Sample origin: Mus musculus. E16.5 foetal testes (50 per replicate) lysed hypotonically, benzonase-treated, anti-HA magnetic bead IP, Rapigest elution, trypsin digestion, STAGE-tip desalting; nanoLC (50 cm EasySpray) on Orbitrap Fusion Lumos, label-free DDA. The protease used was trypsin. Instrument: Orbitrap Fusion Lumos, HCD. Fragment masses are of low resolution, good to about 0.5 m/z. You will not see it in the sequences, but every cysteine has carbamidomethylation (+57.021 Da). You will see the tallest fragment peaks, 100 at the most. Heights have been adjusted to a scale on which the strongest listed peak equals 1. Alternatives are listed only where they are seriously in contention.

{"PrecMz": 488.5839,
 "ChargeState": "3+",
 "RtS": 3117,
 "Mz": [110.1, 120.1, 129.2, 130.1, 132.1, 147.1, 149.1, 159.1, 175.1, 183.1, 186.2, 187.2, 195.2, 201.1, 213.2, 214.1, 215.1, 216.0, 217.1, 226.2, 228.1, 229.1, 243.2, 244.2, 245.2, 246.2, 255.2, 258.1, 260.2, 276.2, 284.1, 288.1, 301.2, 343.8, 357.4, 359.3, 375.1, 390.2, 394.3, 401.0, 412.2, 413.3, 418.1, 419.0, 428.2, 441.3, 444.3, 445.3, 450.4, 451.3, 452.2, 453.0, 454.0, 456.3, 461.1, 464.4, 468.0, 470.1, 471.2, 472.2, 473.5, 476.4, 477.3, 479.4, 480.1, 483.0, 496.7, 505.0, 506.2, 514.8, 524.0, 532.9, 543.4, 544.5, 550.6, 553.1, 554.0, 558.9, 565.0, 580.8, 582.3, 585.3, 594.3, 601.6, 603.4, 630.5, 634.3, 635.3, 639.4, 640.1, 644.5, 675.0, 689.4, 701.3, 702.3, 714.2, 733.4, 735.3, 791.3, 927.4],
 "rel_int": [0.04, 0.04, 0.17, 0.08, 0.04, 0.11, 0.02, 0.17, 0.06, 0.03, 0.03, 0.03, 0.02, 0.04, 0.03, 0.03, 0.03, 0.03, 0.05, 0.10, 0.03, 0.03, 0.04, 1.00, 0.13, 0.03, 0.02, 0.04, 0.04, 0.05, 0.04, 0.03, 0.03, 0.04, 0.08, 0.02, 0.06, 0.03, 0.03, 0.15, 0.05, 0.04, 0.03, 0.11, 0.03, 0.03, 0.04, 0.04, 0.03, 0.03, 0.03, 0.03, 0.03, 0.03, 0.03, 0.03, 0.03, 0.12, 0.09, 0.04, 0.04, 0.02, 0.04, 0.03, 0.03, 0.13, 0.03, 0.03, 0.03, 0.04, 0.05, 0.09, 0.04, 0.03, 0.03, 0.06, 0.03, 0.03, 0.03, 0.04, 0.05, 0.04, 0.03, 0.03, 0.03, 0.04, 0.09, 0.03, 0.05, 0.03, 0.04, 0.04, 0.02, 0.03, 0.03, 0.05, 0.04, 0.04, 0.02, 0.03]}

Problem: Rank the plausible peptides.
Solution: WNVHGHVSEASIK
ID confidence: firm, 99%
Competing matches: none found

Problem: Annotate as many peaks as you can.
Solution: 110.1 H immonium | 129.2 y1-H2O | 147.1 y1 | 159.1 W immonium | 260.2 y2 | 301.2 b2 | 357.4 b6-H2O(2+) | 483.0 parent-H2O(3+) | 532.9 y10(2+) | 634.3 y6 | 635.3 y6 13C | 733.4 y7 | 927.4 y9